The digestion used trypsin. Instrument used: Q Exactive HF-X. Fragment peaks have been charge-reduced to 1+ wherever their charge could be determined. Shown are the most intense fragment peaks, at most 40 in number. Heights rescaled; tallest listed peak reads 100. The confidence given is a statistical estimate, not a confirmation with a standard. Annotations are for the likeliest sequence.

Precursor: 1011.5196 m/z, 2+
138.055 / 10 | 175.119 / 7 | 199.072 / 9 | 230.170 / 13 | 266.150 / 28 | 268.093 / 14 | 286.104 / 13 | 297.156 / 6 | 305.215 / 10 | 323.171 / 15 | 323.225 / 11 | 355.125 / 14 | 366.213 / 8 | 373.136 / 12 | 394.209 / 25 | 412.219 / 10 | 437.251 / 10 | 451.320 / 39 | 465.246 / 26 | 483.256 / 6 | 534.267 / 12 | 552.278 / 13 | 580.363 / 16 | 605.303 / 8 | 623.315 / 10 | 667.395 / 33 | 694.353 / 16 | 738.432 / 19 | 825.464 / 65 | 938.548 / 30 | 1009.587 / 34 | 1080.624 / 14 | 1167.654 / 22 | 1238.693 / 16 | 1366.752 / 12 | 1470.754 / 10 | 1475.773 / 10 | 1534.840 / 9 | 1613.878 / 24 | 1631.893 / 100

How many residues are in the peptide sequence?
The peptide has 19 residues.

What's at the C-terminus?
Lysine, symbol K.

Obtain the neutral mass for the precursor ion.
2021.025 Da, calculated as (m/z − 1.00728) × 2.

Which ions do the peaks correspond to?
- 199.07: b(2)-H2O
- 266.15: internal PPA
- 286.10: b(3)-H2O
- 297.16: internal PAGA
- 305.22: cleaved tag
- 323.17: internal PPAG
- 373.14: b(4)-H2O
- 394.21: internal PPAGA
- 451.32: y(1)
- 465.25: internal PPAGAA
- 580.36: y(2)
- 667.40: y(3)
- 738.43: y(4)
- 825.46: y(5)
- 938.55: y(6)
- 1009.59: y(7)
- 1080.62: y(8)
- 1167.65: y(9)
- 1238.69: y(10)
- 1366.75: y(12)
- 1534.84: y(14)
- 1613.88: y(15)-H2O
- 1631.89: y(15)

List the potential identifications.
[+42.0106]-SSSSPPAGAASAAISASEK[+304.2071], probability 99%

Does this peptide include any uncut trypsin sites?
The peptide contains none.

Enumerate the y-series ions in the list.
y1, y2, y3, y4, y5, y6, y7, y8, y9, y10, y12, y14 and y15.

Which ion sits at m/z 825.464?
Peak at m/z 825.464, assigned y(5): the last 5 residues (SASEK), charge 1+.

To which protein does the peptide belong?
Serine/threonine-protein phosphatase 2A 56 kDa regulatory subunit alpha isoform (PPP2R5A, Q15172), residues 2 to 20.